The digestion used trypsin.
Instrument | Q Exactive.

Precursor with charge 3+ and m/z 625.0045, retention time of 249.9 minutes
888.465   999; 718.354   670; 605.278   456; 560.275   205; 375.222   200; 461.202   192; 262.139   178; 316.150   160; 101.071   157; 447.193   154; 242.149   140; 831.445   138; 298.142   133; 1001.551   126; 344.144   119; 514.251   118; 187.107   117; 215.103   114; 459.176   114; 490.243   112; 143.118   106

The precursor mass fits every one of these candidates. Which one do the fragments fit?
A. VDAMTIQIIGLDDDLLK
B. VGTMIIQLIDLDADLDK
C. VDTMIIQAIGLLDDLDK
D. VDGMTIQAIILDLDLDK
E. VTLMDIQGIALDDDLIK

Chosen: C (VDTMIIQAIGLLDDLDK). Matched ions (b and y): 5 for A, 3 for B, 11 for C, 6 for D and 3 for E.

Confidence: confident
Marked peaks: 101.071 Imm-Q, 187.107 a2, 215.103 b2, 242.149 internal IQ, 262.139 y2, 298.142 b3-H2O, 316.150 b3, 344.144 internal LDD, 375.222 y3, 447.193 b4, 560.275 b5, 605.278 y5, 718.354 y6, 831.445 y7, 888.465 y8, 1001.551 y9